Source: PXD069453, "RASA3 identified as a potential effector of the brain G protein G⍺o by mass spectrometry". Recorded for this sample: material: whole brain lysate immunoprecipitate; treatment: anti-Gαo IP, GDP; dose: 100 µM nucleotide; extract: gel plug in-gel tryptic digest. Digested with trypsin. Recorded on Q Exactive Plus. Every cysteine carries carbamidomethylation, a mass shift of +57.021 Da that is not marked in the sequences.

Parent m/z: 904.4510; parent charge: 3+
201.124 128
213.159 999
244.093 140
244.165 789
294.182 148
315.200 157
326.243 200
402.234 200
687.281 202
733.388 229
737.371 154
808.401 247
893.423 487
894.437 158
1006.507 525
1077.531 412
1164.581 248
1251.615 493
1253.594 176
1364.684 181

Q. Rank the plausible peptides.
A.
* VLIFTSPCSVDQLSSALCSMLSAPK, near certain

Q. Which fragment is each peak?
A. 201.124 LS internal | 213.159 b2 | 244.093 DQ internal | 244.165 y2 | 315.200 y3 | 326.243 b3 | 402.234 y4 | 733.388 y7 | 893.423 y8 | 1006.507 y9 | 1077.531 y10 | 1164.581 y11 | 1251.615 y12 | 1364.684 y13

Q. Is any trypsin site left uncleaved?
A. There are none.

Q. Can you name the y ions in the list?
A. y2, y3, y4, y7, y8, y9, y10, y11, y12 and y13.